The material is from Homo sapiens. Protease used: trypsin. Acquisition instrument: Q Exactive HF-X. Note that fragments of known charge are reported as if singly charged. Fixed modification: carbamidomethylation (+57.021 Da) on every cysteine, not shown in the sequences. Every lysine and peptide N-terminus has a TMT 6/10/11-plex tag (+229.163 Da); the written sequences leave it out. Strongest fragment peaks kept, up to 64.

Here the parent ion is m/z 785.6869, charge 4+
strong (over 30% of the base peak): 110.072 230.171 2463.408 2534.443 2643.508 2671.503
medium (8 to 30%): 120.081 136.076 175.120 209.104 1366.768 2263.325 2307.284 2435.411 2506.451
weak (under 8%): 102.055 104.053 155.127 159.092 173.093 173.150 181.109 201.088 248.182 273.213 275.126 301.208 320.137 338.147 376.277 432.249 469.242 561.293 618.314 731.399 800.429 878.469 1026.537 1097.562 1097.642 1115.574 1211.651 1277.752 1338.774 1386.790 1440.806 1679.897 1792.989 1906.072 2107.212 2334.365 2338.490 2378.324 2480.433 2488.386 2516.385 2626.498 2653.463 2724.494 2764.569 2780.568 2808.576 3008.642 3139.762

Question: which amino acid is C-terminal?
L/I (leucine or isoleucine).

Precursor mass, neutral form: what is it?
A neutral mass of 3138.718 Da follows from (m/z − 1.00728) × 4.

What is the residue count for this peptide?
The peptide has 22 residues.

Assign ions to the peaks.
102.055 (immonium E), 104.053 (immonium M), 110.072 (immonium H), 120.081 (immonium F), 173.093 (int(AE-28)), 181.109 (int(AH-28)), 201.088 (int(AE)), 209.104 (int(AH)), 230.171 (whole tag), 273.213 (a1), 275.126 (int(HH)), 301.208 (b1), 320.137 (int(EAH-18)), 338.147 (int(EAH)), 432.249 (b2), 469.242 (y4), 561.293 (b3), 618.314 (b4), 731.399 (b5), 878.469 (b6), 1338.774 (a8), 1366.768 (b8), 1679.897 (b11), 1792.989 (b12), 1906.072 (b13), 2263.325 (b14), 2334.365 (b15), 2435.411 (a16), 2463.408 (b16), 2506.451 (a17), 2534.443 (b17), 2643.508 (a18), 2671.503 (b18), 2780.568 (a19), 2808.576 (b19), 3008.642 (b21)

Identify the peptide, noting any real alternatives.
AMEGIFMKPSELLKAEAHHAEL
Chance of being right: 0.99

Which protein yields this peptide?
Stromal cell-derived factor 2 (SDF2, Q99470), residues 190 to 211.

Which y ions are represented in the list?
y4.

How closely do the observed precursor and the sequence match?
Since the calculated m/z is 785.6867, the error works out to +0.2 ppm.

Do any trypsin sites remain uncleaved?
Missed sites: 1, after K14.